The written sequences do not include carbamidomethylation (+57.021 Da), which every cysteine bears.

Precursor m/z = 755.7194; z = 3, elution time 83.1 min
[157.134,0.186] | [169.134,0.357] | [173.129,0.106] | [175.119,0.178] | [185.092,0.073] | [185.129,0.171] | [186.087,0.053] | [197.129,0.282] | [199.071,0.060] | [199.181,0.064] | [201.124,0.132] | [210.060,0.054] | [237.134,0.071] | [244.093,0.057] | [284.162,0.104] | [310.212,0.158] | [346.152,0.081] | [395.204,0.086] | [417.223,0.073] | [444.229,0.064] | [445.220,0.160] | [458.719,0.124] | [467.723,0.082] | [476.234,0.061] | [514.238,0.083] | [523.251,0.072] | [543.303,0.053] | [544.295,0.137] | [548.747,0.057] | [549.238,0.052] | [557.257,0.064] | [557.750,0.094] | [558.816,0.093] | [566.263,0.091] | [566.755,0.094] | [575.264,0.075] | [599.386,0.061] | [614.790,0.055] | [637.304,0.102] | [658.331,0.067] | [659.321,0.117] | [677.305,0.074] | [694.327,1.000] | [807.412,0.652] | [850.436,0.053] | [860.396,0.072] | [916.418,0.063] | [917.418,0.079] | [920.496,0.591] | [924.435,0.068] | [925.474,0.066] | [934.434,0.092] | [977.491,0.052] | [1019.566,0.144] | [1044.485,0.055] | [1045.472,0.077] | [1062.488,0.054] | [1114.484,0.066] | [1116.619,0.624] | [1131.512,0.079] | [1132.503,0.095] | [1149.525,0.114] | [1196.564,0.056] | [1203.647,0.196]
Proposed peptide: QPHVVDSNGQSPVLIGNQGYR [high]
Modified residues: none
Chemical formula: C97H153N31O32
Calculated mass: 2264.1298 Da
Mass error: +2.9 ppm
Bonds covered: 10 of 20
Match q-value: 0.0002
From protein: Ig-like domain-containing protein (igcm-3, A0A8S4QC16)
Residues: 145-165
Organism: Caenorhabditis elegans
Observed mass: 2264.136 Da
Peak annotations:
[157.134,0.186] (none) | [169.134,0.357] (int(PV-28)) | [173.129,0.106] (none) | [175.119,0.178] (y1) | [185.092,0.073] (int(SP)) | [185.129,0.171] (none) | [186.087,0.053] (int(GQ)) | [197.129,0.282] (int(PV)) | [199.071,0.060] (none) | [199.181,0.064] (none) | [201.124,0.132] (none) | [210.060,0.054] (none) | [237.134,0.071] (int(HV)) | [244.093,0.057] (none) | [284.162,0.104] (int(SPV)) | [310.212,0.158] (int(PVL)) | [346.152,0.081] (b3-17) | [395.204,0.086] (y3) | [417.223,0.073] (none) | [444.229,0.064] (none) | [445.220,0.160] (b4-17) | [458.719,0.124] (b9-18^2+) | [467.723,0.082] (b9^2+) | [476.234,0.061] (none) | [514.238,0.083] (none) | [523.251,0.072] (none) | [543.303,0.053] (b5-18) | [544.295,0.137] (b5-17) | [548.747,0.057] (none) | [549.238,0.052] (none) | [557.257,0.064] (none) | [557.750,0.094] (none) | [558.816,0.093] (y10^2+) | [566.263,0.091] (b11-18^2+) | [566.755,0.094] (b11-17^2+) | [575.264,0.075] (b11^2+) | [599.386,0.061] (none) | [614.790,0.055] (b12-18^2+) | [637.304,0.102] (y5) | [658.331,0.067] (b6-18) | [659.321,0.117] (b6-17) | [677.305,0.074] (y6-17) | [694.327,1.000] (y6) | [807.412,0.652] (y7) | [850.436,0.053] (none) | [860.396,0.072] (b8-17) | [916.418,0.063] (b9-18) | [917.418,0.079] (b9-17) | [920.496,0.591] (y8) | [924.435,0.068] (none) | [925.474,0.066] (none) | [934.434,0.092] (b9) | [977.491,0.052] (none) | [1019.566,0.144] (y9) | [1044.485,0.055] (b10-18) | [1045.472,0.077] (b10-17) | [1062.488,0.054] (b10) | [1114.484,0.066] (none) | [1116.619,0.624] (y10) | [1131.512,0.079] (b11-18) | [1132.503,0.095] (b11-17) | [1149.525,0.114] (b11) | [1196.564,0.056] (none) | [1203.647,0.196] (y11)

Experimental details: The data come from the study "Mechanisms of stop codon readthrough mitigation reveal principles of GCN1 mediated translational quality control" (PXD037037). Organisms in this study: Caenorhabditis elegans and Homo sapiens. Proteins were cut into peptides with trypsin. The mass spectrometer used was Q Exactive HF, with HCD as the fragmentation method.